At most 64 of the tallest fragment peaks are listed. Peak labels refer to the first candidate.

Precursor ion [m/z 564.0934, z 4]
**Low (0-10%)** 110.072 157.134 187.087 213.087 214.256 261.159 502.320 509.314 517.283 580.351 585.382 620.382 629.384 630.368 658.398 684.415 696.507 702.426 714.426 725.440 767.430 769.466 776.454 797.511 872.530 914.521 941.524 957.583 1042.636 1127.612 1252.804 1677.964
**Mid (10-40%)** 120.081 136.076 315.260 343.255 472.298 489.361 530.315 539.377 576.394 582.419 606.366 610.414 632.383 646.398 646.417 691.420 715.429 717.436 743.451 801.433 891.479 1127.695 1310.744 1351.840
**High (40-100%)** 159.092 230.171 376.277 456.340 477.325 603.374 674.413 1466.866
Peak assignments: [(376.277, "y1 +K(+229.16)"), (477.325, "y2 +T"), (576.394, "y3 +V"), (691.420, "y4 +D"), (1351.840, "y8"), (1466.866, "y9 +N(+0.98)"), (343.255, "b1 +(+229.16)-I"), (456.340, "b2 +L"), (603.374, "b3 +M(+15.99)"), (674.413, "b4 +A"), (1677.964, "b11"), (539.377, "b3-CH4SO"), (610.414, "b4-CH4SO"), (1252.804, "b8-CH4SO"), (315.260, "a1"), (646.417, "a4"), (530.315, "N(+0.98)GK(+229.16) internal"), (629.384, "N(+0.98)GK(+229.16)V internal"), (120.081, "F immonium"), (230.171, "tag ion")]
Likeliest peptide: (+229.16)-ILM(+15.99)AIN(+0.98)GK(+229.16)VFDVTK(+229.16), strong, 95%
PTMs: a TMT 6/10/11-plex tag on the N-terminus, oxidation on M3, deamidation on N6, a TMT 6/10/11-plex tag on K8 and a TMT 6/10/11-plex tag on K14; Calculated monoisotopic mass: 2252.3423 Da; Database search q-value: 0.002; Organism: Homo sapiens; Order not shown by the fragments: G7-F10

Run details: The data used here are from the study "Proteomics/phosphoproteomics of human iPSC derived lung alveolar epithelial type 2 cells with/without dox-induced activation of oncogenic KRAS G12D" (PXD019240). Sample origin: Homo sapiens. Sample conditions: strain: iPSC line with NKX2-1 GFP and SFTPC tdTomato reporters; material: iPSC-derived alveolar epithelial type 2 cells; genotype: doxycycline-inducible KRAS G12D in AAVS1; extract: whole proteome; tmt mix: doxycycline vs vehicle. Peptides were produced with trypsin as the protease. Data were collected on Q Exactive HF-X. Where isotope peaks gave a fragment's charge, it was converted to its singly charged m/z.